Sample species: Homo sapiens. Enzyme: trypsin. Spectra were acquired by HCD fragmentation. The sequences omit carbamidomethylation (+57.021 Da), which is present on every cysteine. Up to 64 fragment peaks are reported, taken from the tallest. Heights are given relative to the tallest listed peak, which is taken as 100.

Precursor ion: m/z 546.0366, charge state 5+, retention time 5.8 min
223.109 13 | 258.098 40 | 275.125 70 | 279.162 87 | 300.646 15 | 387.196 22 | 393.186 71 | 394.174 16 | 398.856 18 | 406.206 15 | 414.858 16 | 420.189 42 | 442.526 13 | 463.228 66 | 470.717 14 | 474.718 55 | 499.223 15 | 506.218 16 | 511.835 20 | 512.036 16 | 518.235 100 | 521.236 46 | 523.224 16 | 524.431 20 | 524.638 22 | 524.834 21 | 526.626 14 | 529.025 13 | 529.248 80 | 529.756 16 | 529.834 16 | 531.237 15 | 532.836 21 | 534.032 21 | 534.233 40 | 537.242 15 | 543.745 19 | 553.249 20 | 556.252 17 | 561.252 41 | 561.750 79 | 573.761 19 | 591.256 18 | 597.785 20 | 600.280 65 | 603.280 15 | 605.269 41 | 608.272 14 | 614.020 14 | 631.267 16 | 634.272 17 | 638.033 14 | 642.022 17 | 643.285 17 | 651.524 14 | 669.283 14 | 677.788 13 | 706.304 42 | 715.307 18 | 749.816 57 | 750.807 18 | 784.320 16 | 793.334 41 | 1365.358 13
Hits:
1. SGQSSRGEQHGSSSGSSSSYGQHGSGSR picked at isotope +1 | 90%
Modified residues: none
Molecular formula: C103H161N41O47
Intensity explained: 43%
Backbone bonds with an ion: 12 of 27
Protein: Hornerin (HRNR, Q86YZ3)
Protein's organism: Homo sapiens
Peak identities:
518.235  y10++
561.750  y11++
393.186  y8++
463.228  y5
600.280  y6
749.816  b16-H2O++
474.718  y9++
706.304  b15-H2O++
793.334  b17-H2O++
605.269  y12++
715.307  b15++
591.256  b12-NH3++
643.285  b13++
556.252  b11++
634.272  b13-H2O++
506.218  b16+++
603.280  b6
300.646  y6++
406.206  y4
677.788  b14-H2O++
223.109  y5-H2O++